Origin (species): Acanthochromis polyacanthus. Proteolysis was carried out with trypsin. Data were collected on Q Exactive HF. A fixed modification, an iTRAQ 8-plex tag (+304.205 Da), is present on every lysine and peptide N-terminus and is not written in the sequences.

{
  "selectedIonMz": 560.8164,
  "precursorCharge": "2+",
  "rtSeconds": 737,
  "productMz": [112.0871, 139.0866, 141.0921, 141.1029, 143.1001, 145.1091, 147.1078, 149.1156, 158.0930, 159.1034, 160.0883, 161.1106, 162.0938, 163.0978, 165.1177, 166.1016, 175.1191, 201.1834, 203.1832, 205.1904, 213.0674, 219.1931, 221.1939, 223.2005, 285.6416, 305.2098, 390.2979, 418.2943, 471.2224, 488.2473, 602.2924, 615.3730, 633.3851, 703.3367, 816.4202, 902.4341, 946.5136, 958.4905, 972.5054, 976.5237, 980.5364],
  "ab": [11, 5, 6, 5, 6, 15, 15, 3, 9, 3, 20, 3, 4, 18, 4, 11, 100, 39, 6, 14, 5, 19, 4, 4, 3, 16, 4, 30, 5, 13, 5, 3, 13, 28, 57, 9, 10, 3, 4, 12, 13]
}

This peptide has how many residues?
The peptide has 7 residues.

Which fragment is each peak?
112.09  Imm-R-NH3
158.09  y1-NH3
175.12  y1
305.21  intact tag
390.30  a1
418.29  b1
471.22  y4-NH3
488.25  y4
602.29  y5
615.37  b3-H2O
633.39  b3
703.34  y6
946.51  b6

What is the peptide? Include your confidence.
  LTNPTDR - 0.95

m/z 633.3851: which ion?
That's b3 at m/z 633.3851, in other words the first 3 residues (LTN), charge 1+.

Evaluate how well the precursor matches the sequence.
The m/z calculates to 560.8168, so the error is -0.8 ppm.

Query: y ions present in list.
y1, y4, y5 and y6.